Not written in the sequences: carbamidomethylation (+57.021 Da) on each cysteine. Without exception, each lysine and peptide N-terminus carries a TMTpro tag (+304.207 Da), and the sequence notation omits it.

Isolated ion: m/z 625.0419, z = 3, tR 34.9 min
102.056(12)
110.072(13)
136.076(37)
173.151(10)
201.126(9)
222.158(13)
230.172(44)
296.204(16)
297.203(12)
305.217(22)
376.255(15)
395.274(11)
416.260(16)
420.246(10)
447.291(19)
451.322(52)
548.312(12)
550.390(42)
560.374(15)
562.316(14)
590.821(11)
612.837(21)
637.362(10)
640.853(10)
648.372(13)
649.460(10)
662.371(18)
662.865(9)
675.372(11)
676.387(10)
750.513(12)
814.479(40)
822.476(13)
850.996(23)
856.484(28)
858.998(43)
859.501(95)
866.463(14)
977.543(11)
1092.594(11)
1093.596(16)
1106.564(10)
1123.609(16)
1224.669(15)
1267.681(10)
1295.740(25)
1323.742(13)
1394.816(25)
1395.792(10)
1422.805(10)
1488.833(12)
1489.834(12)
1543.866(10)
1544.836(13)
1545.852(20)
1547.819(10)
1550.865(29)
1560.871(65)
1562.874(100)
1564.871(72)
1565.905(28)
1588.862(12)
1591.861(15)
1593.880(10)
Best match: AALRDYETVVK
Certainty: 0.99
Mods: only the fixed ones
Formula: C72[13C]14H143N17[15N]4O24
Calculated mass: 1872.0966 Da
Matched intensity: 35%
Backbone bonds with an ion: 8 of 10
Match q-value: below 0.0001
Observed mass: 1872.104 Da
Annotation: 451.322 y1; 550.390 y2; 649.460 y3; 750.513 y4; 376.255 b1; 447.291 b2; 560.374 b3; 416.260 b5++; 1123.609 b7; 562.316 b7++; 1224.669 b8; 612.837 b8++; 1323.742 b9; 662.371 b9++; 1422.805 b10; 1295.740 y8-H2O; 648.372 y8-H2O++; 814.479 b5-NH3; 977.543 b6-NH3; 1106.564 b7-NH3; 1394.816 a10; 102.056 Imm-E; 136.076 Imm-Y; 305.217 tag ion

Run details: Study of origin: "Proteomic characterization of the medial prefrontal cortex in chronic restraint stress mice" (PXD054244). Derived from Mus musculus. Sample details: material: medial prefrontal cortex. For digestion, trypsin was used. Data were collected on Orbitrap Fusion Lumos.